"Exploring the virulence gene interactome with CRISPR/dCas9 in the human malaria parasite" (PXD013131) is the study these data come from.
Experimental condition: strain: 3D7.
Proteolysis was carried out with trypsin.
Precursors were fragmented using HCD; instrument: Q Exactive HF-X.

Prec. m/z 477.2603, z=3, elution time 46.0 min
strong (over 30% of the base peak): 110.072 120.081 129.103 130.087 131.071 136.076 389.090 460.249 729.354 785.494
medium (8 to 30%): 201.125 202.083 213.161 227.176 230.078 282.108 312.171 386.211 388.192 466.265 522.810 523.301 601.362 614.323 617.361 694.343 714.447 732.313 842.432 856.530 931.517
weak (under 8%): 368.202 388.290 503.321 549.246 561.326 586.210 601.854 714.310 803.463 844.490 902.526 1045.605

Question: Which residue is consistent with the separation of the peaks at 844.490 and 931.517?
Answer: Gap of 87.027 observed, consistent with residue mass 87.032 for serine (S).

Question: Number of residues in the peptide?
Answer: Number of residues: 13.

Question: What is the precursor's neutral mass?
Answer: Neutral mass = 3 × (m/z − 1.00728) = 1428.759 Da.

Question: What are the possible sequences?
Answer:
1. NDGVLSNLNDKLK	99%

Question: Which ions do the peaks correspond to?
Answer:
* 129.103 = y1-H2O
* 130.087 = y1-NH3
* 202.083 = a2
* 230.078 = b2
* 388.290 = y3
* 466.265 = y8^2
* 503.321 = y4
* 522.810 = y9^2
* 617.361 = y5
* 844.490 = y7
* 931.517 = y8